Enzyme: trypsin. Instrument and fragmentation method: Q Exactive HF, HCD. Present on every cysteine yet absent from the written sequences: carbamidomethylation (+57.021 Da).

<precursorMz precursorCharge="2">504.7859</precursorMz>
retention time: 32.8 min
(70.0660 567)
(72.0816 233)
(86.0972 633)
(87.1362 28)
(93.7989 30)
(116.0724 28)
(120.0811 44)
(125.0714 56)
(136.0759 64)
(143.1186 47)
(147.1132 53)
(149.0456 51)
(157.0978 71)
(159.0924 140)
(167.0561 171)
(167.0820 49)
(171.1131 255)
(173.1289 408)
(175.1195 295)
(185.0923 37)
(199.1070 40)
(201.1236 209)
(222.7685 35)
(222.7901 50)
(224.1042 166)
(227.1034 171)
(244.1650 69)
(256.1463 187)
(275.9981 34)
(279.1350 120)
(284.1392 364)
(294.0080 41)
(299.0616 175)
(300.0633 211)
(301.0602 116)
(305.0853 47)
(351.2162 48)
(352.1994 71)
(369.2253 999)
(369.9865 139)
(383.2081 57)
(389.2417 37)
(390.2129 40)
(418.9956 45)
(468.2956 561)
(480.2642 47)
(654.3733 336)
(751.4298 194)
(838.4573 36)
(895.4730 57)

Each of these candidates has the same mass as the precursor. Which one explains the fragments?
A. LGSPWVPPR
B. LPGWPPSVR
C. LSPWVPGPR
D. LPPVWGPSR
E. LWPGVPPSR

Result: A, LGSPWVPPR. Number of matched b and y ions: 8 for A, 2 for B, 3 for C, 2 for D and 2 for E.

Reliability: very high, 99%
Annotated peaks: 70.0660 is immonium P, 72.0816 is immonium V, 86.0972 is immonium L/I, 143.1186 is a2+, 157.0978 is int(SP-CO), 159.0924 is immonium W, 167.0820 is int(SP-H2O), 171.1131 is b2+, 175.1195 is y1+, 185.0923 is int(SP), 256.1463 is int(PW-CO), 284.1392 is int(PW), 351.2162 is y3-H2O+, 352.1994 is y3-NH3+, 369.2253 is y3+, 383.2081 is int(PWV), 468.2956 is y4+, 480.2642 is int(PWVP), 654.3733 is y5+, 751.4298 is y6+, 838.4573 is y7+, 895.4730 is y8+